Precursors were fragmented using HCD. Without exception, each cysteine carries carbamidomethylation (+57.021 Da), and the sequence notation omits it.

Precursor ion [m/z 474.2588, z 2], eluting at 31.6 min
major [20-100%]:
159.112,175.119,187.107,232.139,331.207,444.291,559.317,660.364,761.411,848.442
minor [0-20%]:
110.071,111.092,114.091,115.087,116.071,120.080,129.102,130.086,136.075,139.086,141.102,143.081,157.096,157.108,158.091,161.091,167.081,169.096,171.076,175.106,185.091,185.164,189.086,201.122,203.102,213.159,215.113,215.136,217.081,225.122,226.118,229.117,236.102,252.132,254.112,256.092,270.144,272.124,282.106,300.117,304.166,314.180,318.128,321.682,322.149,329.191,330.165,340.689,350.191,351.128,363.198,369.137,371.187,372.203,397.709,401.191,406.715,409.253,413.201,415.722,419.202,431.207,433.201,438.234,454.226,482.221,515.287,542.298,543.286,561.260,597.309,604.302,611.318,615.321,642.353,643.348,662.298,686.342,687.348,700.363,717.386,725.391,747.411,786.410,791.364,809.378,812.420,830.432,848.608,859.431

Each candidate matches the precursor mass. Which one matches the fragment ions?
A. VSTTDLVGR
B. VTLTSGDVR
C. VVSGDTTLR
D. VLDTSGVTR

VSTTDLVGR (A).

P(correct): 99%
Peak annotations: 129.102 is int. VG-CO; 157.096 is int. VG; 157.108 is y1-H2O+; 158.091 is y1-NH3+; 159.112 is a2+; 161.091 is int. ST-CO; 169.096 is b2-H2O+; 171.076 is int. ST-H2O; 175.106 is int. TT-CO; 175.119 is y1+; 185.091 is int. TT-H2O; 185.164 is int. LV-CO; 187.107 is b2+; 189.086 is int. ST; 201.122 is int. DL-CO; 203.102 is int. TT; 213.159 is int. LV; 215.113 is y2-NH3+; 217.081 is int. TD; 229.117 is int. DL; 232.139 is y2+; 270.144 is b3-H2O+; 300.117 is int. TTD-H2O; 314.180 is y3-NH3+; 318.128 is int. TTD; 321.682 is y6-H2O++; 330.165 is int. TDL; 331.207 is y3+; 371.187 is b4-H2O+; 372.203 is y7-H2O++; 415.722 is y8-H2O++; 444.291 is y4+; 559.317 is y5+; 642.353 is y6-H2O+; 660.364 is y6+; 761.411 is y7+; 830.432 is y8-H2O+; 848.442 is y8+